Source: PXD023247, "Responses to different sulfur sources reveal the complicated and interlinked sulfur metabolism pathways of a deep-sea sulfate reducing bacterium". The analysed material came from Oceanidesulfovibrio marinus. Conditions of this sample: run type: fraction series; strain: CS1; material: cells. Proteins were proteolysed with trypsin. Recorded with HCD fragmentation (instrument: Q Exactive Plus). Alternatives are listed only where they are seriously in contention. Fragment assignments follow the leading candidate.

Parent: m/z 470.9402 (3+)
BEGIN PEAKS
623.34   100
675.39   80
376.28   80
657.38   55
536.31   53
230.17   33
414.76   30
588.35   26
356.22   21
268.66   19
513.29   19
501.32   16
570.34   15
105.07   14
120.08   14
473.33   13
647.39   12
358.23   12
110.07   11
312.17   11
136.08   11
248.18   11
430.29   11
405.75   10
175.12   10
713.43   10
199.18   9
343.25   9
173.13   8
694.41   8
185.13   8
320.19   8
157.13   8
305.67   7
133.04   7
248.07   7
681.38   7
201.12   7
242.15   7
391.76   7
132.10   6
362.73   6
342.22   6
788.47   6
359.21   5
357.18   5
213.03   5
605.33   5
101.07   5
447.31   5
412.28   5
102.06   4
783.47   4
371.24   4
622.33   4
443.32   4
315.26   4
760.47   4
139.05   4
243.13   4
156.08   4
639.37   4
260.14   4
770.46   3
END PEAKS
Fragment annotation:
y(1) +K[TMT6plex]	376.28
y(2) +C[Carbamidomethyl]	536.31
y(2)++	268.66
y(3) +S	623.34
y(3)++	312.17
b(1) +[TMT6plex]-I	343.25
b(2) +S	430.29
b(3) +A	501.32
b(4) +S	588.35
b(5) +S	675.39
b(6) +I	788.47
y(2)-NH3++	260.14
y(3)-H2O	605.33
b(2)-H2O	412.28
b(4)-H2O	570.34
b(5)-H2O	657.38
b(6)-H2O	770.46
a(1)	315.26
a(3)	473.33
a(5)	647.39
a(6)	760.47
internal SI-CO	173.13
internal SI	201.12
internal SC[Carbamidomethyl]	248.07
imm. C(cam)	133.04
whole tag	230.17
Ranked matches:
1. [TMT6plex]-ISASSISC[Carbamidomethyl]K[TMT6plex]	almost certain
PTMs: a TMT 6/10/11-plex tag on the N-terminus, carbamidomethylation on C8 and a TMT 6/10/11-plex tag on K9
Formula: C54[13C]8H109N13[15N]2O19S
Calculated mass: 1409.7954 Da
Precursor mass error: +2.4 ppm
Matched intensity: 65%
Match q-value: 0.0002
Measured neutral mass: 1409.799 Da
Residues whose order the peaks leave open: none